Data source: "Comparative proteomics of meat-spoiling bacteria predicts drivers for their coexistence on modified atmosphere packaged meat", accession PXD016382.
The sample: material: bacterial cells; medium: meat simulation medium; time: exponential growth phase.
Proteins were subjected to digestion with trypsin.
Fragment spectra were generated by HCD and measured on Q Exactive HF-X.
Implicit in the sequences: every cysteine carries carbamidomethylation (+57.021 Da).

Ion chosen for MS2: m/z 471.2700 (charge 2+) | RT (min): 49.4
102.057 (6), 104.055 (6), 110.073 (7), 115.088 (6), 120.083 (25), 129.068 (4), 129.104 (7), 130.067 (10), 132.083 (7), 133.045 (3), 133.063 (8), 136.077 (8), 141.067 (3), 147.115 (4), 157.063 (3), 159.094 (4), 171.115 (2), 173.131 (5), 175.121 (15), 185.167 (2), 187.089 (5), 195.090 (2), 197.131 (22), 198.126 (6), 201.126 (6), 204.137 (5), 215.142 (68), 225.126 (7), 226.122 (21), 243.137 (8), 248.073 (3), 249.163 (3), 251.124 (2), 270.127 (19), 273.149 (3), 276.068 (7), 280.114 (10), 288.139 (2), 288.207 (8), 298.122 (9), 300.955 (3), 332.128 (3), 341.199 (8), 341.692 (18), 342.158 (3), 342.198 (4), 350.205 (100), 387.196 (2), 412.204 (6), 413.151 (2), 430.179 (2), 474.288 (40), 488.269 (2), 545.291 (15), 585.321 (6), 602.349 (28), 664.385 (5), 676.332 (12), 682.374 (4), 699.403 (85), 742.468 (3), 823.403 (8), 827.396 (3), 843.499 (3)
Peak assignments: 175.121 -> y1 +R | 288.207 -> y2 +I | 474.288 -> y3 +W | 602.349 -> y4 +Q | 699.403 -> y5 +P | 350.205 -> y5++ | 243.137 -> b2 +EL | 585.321 -> y4-NH3 | 682.374 -> y5-NH3 | 341.692 -> y5-NH3++ | 225.126 -> b2-H2O | 102.057 -> a1 | 215.142 -> a2 | 198.126 -> PQ-CO internal | 226.122 -> PQ internal | 412.204 -> PQW internal | 159.094 -> imm. W
Interpretation: ELPQWIR (prob. 0.99)
Formula: C44H68N12O11
Monoisotopic mass: 940.5131 Da
Cleavages seen: 5 of 6
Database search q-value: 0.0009
Neutral mass: 940.525 Da
Order taken from the database: E1-L2
Likely interfering peptide: EWDCFMGFHGK [z=3] - 147.115 -> y1 | 204.137 -> y2 | 341.199 -> y3 | 488.269 -> y4 | 545.291 -> y5 | 676.332 -> y6 | 823.403 -> y7